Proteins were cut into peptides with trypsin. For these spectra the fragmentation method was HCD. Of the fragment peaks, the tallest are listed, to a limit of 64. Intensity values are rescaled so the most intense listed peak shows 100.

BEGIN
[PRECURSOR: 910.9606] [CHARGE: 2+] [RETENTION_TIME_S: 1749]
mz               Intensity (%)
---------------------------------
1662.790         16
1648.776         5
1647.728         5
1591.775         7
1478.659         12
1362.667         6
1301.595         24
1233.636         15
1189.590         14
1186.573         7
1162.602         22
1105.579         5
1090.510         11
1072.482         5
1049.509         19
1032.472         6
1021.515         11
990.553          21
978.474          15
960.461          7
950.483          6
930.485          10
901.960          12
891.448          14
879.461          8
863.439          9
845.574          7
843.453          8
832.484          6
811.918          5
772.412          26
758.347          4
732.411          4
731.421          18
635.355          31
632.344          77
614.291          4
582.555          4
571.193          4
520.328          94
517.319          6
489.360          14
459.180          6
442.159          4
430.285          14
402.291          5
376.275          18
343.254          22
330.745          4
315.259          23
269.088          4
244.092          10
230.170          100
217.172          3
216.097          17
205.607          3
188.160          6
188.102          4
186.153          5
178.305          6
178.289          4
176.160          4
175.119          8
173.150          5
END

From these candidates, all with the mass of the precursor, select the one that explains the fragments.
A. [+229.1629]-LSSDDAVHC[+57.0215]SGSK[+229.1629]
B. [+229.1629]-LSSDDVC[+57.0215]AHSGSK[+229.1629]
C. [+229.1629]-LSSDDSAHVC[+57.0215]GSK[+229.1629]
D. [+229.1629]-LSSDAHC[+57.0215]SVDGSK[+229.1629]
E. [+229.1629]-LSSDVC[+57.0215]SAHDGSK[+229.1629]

E, [+229.1629]-LSSDVC[+57.0215]SAHDGSK[+229.1629]. b and y ion matches: 9 for A, 9 for B, 9 for C, 11 for D and 19 for E.

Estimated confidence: very strong
Peaks accounted for: y1 376.275; y3 520.328; y4 635.355; y5 772.412; y6 843.453; y7 930.485; y8 1090.510; y9 1189.590; y12 1478.659; b1 343.254; b2 430.285; b3 517.319; b4 632.344; b5 731.421; b6 891.448; b7 978.474; b8 1049.509; b9 1186.573; b10 1301.595; b7-H2O 960.461; a1 315.259; a2 402.291; a7 950.483; a8 1021.515; precursor-H2O++ 901.960; tag ion 230.170